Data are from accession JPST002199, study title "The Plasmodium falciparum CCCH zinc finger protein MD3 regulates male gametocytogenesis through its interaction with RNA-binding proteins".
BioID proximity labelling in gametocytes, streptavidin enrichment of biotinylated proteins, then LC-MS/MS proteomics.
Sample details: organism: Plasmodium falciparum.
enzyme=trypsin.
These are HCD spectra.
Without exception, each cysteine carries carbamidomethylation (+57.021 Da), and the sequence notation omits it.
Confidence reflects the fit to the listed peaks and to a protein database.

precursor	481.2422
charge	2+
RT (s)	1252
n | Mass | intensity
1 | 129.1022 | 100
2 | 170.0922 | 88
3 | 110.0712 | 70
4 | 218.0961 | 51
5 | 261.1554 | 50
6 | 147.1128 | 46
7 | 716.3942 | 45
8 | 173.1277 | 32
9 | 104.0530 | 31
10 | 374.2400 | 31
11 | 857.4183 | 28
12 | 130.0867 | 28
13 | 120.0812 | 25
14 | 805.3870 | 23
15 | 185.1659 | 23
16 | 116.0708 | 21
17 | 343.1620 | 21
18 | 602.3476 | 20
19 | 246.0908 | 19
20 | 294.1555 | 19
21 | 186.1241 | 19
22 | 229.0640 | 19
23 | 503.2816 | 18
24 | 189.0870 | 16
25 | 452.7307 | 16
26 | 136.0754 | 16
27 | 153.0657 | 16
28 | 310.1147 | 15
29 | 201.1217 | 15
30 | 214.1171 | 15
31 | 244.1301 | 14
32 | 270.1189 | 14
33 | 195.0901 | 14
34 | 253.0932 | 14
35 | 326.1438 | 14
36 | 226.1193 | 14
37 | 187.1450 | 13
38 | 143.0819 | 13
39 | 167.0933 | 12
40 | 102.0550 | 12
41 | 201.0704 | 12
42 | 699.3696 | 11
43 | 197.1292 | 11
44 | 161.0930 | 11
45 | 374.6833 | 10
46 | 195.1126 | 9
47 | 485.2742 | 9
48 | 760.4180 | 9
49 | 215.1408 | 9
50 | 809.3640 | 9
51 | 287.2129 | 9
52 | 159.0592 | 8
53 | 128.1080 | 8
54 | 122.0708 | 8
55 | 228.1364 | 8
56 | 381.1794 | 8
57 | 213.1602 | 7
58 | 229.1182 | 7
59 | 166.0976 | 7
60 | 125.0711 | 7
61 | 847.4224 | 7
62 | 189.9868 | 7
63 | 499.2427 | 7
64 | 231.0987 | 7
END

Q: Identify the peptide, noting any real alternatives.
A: NMNVELNK
Estimated confidence: secure, 99%
Close rivals: none found

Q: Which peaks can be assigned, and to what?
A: 102.0550 (immonium E) | 104.0530 (immonium M) | 129.1022 (y1-H2O) | 130.0867 (y1-NH3) | 147.1128 (y1) | 218.0961 (a2) | 229.0640 (b2-NH3) | 244.1301 (y2-NH3) | 246.0908 (b2) | 261.1554 (y2) | 343.1620 (int(NVE)) | 374.2400 (y3) | 485.2742 (y4-H2O) | 503.2816 (y4) | 602.3476 (y5) | 699.3696 (y6-NH3) | 716.3942 (y6)

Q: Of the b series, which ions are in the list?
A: b2.

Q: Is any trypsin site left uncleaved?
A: Missed cleavages: none.